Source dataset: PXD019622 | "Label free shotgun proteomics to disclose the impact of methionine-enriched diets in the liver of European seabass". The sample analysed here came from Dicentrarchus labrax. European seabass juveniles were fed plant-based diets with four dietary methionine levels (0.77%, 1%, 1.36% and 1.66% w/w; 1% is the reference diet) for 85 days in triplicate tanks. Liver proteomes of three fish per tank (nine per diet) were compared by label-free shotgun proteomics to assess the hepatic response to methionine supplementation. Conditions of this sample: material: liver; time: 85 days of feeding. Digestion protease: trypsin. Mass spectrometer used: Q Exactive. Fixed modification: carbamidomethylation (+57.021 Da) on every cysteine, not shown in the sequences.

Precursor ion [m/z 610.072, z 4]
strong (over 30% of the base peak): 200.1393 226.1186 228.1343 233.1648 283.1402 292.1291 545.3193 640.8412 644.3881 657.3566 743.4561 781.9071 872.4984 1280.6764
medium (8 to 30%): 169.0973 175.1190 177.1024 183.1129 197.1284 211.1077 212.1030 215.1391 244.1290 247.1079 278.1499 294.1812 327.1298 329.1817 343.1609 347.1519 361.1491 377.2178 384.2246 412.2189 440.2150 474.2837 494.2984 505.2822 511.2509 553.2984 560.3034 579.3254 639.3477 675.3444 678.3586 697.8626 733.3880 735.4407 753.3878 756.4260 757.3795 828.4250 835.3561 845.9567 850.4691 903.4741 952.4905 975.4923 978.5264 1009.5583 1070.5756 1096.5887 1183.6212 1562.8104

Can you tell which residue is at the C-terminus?
Residue: arginine (R).

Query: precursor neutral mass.
2436.259 Da; that is (m/z − 1.00728) times 4.

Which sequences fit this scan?
SGFINLDKPANPSSHEVVAWIR (0.99)

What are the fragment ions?
175.1190 is y1 +R, 474.2837 is y3 +WI, 545.3193 is y4 +A, 644.3881 is y5 +V, 743.4561 is y6 +V, 872.4984 is y7 +E, 1009.5583 is y8 +H, 505.2822 is y8++, 1096.5887 is y9 +S, 1183.6212 is y10 +S, 1280.6764 is y11 +P, 640.8412 is y11++, 697.8626 is y12++ +N, 733.3880 is y13++ +A, 1562.8104 is y14 +P, 781.9071 is y14++, 845.9567 is y15++ +K, 903.4741 is y16++ +D, 678.3586 is y18+++ +NL, 292.1291 is b3 +SGF, 169.0973 is int PA, 200.1393 is int IN-CO, 212.1030 is int NP, 228.1343 is int IN, 244.1290 is int DK, 283.1402 is int PAN, 343.1609 is int NLD, 412.2189 is int DKPA